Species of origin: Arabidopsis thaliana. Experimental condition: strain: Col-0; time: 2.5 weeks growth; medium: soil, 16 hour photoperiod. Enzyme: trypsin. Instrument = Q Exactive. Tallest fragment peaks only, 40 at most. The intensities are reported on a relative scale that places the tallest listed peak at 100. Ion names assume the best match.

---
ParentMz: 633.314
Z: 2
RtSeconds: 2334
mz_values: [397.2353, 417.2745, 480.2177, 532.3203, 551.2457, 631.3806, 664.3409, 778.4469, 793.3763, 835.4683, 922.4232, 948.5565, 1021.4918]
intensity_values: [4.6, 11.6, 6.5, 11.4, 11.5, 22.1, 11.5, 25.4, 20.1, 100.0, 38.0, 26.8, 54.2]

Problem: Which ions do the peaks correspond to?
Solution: y4 = 480.22, y5 +A = 551.25, y6 +L = 664.34, y7 +E = 793.38, y8 +E = 922.42, y9 +V = 1021.49

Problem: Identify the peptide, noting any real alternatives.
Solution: MLVEELADMSK
Confidence: 99%

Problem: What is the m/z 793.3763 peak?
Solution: m/z 793.3763 is labelled y7, which refers to the last 7 residues (ELADMSK), charge 1+.

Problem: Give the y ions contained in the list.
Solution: y4, y5, y6, y7, y8 and y9.

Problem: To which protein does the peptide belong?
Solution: Uncharacterized protein (C24_LOCUS20762, A0A5S9Y0X2), residues 448 to 458; number of other genes with the same peptide: 5.

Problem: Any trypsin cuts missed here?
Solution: No.